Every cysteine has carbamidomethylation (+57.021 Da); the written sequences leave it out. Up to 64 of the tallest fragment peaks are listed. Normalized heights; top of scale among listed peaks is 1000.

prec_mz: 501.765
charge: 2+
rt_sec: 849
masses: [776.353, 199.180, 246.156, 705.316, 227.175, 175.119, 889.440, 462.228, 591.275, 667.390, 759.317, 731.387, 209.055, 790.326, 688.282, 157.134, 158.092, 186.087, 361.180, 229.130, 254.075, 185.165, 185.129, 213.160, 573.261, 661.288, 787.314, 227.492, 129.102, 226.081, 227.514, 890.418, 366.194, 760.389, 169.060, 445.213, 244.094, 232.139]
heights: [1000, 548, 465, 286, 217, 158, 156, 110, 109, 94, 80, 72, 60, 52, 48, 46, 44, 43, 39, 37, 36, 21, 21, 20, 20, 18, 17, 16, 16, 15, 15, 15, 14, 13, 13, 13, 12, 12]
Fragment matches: 175.119 -> y1 +R | 246.156 -> y2 +A | 361.180 -> y3 +D | 462.228 -> y4 +T | 591.275 -> y5 +E | 705.316 -> y6 +N | 776.353 -> y7 +A | 889.440 -> y8 +L | 227.175 -> b2 +LL | 158.092 -> y1-NH3 | 229.130 -> y2-NH3 | 573.261 -> y5-H2O | 688.282 -> y6-NH3 | 759.317 -> y7-NH3 | 199.180 -> a2 | 157.134 -> internal-LA-CO | 185.129 -> internal-LA | 186.087 -> internal-AN | 226.081 -> internal-NE-H2O | 244.094 -> internal-NE
Best hit: LLANETDAR, 0.99
Chemical formula: C41H71N13O16; Calculated monoisotopic mass: 1001.5142 Da; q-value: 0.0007; Source protein: Pyruvate/proton symporter BtsT (btsT, P39396); Position in protein: 355-363; Measured neutral mass: 1001.515 Da; Residues whose order the peaks leave open: none

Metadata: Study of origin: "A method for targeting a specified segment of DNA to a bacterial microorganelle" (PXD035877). The sample was obtained from Escherichia coli. Sample conditions: strain: JW0336 (Keio collection, lacI deletion); material: affinity-purified Pdu microcompartments; treatment: L-arabinose induction; dose: 0.4% L-arabinose; time: 1 h induction; medium: M9 minimal medium with 0.2% glucose; extract: SDS-PAGE gel band tryptic digest; method: nanoLC C18, solariX XR FT-ICR, HCD MS/MS. Peptides were generated by digestion with trypsin. Fragmented by HCD.